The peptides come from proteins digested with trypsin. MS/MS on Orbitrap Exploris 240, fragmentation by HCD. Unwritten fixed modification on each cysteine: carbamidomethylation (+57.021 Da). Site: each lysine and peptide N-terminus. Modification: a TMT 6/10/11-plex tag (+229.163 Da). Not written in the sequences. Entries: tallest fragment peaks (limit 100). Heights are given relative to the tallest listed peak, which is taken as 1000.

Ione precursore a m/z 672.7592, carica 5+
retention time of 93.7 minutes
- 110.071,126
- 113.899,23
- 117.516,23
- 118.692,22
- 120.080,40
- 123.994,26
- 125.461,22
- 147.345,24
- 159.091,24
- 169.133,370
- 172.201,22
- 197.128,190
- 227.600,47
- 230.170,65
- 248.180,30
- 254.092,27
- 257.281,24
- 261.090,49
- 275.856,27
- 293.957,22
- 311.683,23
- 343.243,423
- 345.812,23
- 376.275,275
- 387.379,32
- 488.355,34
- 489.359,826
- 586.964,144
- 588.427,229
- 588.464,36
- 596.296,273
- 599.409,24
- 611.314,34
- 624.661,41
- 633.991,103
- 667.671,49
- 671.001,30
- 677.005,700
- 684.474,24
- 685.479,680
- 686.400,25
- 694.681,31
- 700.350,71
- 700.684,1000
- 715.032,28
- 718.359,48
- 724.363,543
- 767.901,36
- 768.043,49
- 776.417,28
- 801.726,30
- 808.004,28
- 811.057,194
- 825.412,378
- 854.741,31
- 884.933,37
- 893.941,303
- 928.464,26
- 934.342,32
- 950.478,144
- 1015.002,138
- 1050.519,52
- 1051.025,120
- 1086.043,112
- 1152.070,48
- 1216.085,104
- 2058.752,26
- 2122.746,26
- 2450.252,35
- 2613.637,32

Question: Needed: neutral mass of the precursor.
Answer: The expression (m/z − 1.00728) × 5 evaluates to 3358.760 Da.

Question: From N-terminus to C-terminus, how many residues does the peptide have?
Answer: Length: 25 residues.

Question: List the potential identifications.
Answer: {"ELFESDLDRISDHLEAAMEMIPVLK": "99%"}

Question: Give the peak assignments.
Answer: 110.071: imm. H, 120.080: imm. F, 169.133: internal PV-CO, 197.128: internal PV, 230.170: whole tag, 261.090: internal ME, 343.243: y4++, 376.275: y1, 489.359: y2, 588.427: y3, 596.296: b13+++, 633.991: b14+++, 677.005: b15+++, 685.479: y4, 700.684: b16+++, 724.363: b17+++, 767.901: b11++, 768.043: b18+++, 811.057: b19+++, 825.412: b12++, 854.741: b20+++, 884.933: b13-H2O++, 893.941: b13++, 1015.002: b15++, 1050.519: b16++, 1051.025: b16++ 13C, 1086.043: b17++, 1216.085: b19++

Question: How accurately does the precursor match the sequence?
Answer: The error is +1.1 ppm relative to the theoretical m/z of 672.7584.

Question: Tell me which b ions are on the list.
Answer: b11, b12, b13, b14, b15, b16, b17, b18, b19 and b20.

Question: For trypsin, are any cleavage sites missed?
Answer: Yes, 1; the enzyme did not cut after R9.